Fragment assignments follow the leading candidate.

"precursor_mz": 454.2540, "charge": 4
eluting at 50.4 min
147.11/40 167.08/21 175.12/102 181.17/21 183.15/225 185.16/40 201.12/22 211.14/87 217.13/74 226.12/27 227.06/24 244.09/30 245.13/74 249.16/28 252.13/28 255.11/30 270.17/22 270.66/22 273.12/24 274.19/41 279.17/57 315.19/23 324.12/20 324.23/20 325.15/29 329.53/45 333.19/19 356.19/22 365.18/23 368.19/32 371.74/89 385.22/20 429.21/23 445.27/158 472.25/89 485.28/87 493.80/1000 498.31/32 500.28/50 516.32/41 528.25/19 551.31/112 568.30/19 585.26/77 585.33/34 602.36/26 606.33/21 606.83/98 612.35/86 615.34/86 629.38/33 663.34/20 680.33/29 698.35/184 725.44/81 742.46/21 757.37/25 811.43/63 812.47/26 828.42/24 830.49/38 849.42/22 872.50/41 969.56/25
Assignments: 175.12 y1 +R | 629.38 y5 | 315.19 y5 2+ | 742.46 y6 +L | 371.74 y6 2+ | 445.27 y7 2+ +F | 493.80 y8 2+ +P | 329.53 y8 3+ | 551.31 y9 2+ +D | 615.34 y10 2+ +Q | 385.22 b4 | 472.25 b5 +S | 585.33 b6 +L | 828.42 b8 +QD | 498.31 y4-NH3 | 612.35 y5-NH3 | 725.44 y6-NH3 | 872.50 y7-NH3 | 969.56 y8-NH3 | 485.28 y8-NH3 2+ | 606.33 y10-H2O 2+ | 606.83 y10-NH3 2+ | 368.19 b4-NH3 | 201.12 internal SL | 217.13 internal PF-CO | 244.09 internal QD | 245.13 internal PF | 255.11 internal GQS-H2O | 273.12 internal GQS
Proposed peptide: AKGQSLQDPFLNALRR 99%
Mods: none
Precursor error: -4.9 ppm
Matched intensity: 64%
Cleavages seen: 9 of 15
Observed mass: 1812.987 Da

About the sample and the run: Proteolytic enzyme: trypsin. Fragment spectra were generated by HCD and measured on Orbitrap Fusion Lumos.